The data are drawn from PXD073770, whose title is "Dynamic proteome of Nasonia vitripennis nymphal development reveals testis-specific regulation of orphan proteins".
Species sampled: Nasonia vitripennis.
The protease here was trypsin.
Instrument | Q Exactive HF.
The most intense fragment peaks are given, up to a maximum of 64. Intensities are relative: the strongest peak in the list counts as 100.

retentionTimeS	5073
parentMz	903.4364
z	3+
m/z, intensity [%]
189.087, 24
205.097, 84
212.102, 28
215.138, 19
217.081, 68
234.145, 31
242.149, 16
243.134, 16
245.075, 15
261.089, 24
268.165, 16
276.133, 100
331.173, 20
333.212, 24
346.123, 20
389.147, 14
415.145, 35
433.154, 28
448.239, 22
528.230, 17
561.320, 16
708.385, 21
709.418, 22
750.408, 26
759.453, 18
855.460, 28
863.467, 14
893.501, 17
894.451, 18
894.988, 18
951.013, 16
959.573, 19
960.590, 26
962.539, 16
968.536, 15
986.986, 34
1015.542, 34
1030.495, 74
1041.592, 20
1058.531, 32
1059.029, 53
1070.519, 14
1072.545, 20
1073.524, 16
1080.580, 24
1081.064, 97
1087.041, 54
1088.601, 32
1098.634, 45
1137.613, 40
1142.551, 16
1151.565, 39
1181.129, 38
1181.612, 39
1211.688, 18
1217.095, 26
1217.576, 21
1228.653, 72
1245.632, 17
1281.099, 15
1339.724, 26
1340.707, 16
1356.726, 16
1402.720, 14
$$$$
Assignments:
205.097 b2
234.145 y2
276.133 b3
333.212 y3
389.147 int. GAME
448.239 y4
561.320 y5
708.385 y6
855.460 y7
894.451 y15 2+
968.536 y8
986.986 y17 2+
1030.495 y18 2+
1087.041 y19 2+
1142.551 y20-H2O 2+
1151.565 y20 2+
1217.095 y21 2+
1228.653 y10
1281.099 y23 2+
1339.724 y11-NH3
First choice: FGAMELSGQDNSDKPYLFFLDVSK
Confidence: 99%
Calculated mass: 2707.2840 Da | Precursor error: +1.3 ppm | Protein: Choline transporter-like protein (100120605, A0A7M7G4V8) | Protein positions: 74-97 | Stretches of unproven order: G8-Q9, D10-K14, P15-Y16, S23-K24